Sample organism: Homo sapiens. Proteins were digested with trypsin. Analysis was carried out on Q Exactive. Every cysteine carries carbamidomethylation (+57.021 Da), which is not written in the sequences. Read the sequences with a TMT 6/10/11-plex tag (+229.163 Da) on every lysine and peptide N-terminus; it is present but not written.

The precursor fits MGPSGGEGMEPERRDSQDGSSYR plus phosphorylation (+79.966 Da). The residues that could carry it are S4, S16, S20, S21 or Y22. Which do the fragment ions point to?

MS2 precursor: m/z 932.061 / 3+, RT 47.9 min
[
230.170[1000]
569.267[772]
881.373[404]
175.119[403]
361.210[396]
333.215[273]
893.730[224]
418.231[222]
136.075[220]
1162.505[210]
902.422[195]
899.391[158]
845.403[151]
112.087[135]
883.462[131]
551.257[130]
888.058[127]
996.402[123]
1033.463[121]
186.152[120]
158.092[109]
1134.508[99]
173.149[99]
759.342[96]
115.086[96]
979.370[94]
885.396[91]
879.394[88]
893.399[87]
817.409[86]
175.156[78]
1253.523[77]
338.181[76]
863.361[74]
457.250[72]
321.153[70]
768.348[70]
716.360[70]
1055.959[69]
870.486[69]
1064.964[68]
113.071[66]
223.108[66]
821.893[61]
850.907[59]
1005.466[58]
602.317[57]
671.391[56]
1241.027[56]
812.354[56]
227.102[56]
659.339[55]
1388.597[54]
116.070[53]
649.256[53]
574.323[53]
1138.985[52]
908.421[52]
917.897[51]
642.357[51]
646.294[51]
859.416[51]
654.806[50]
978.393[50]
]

The observation of y5 at 569.267, y7 at 812.354 and b17^2 at 1055.959 is consistent with S16 and inconsistent with S20. The assignment to S16 agrees with y5 at 569.267, y7 at 812.354 and b17^2 at 1055.959, while the assignment to S21 does not. Judged by y2 at 338.181, y5 at 569.267 and b17^2 at 1055.959, the fit is to S16 and not to Y22. The position is S16, as in MGPSGGEGMEPERRDS[Phospho]QDGSSYR.

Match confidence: 98%
Peak assignments: R-NH3 immonium 112.087 | Y immonium 136.075 | y1-NH3 158.092 | y1 175.119 | internal EP 227.102 | tag ion 230.170 | y2-NH3 321.153 | a1 333.215 | y2 338.181 | b1 361.210 | b2 418.231 | y5-H2O 551.257 | y5 569.267 | a4 574.323 | b4 602.317 | y11-H3PO4^2 654.806 | b5 659.339 | b6 716.360 | y7 812.354 | a7 817.409 | b7 845.403 | b14^2 850.907 | b8 902.422 | b15^2 908.421 | y9-H3PO4 996.402 | a9 1005.466 | b9 1033.463 | b17^2 1055.959 | a10 1134.508 | b10 1162.505 | b12 1388.597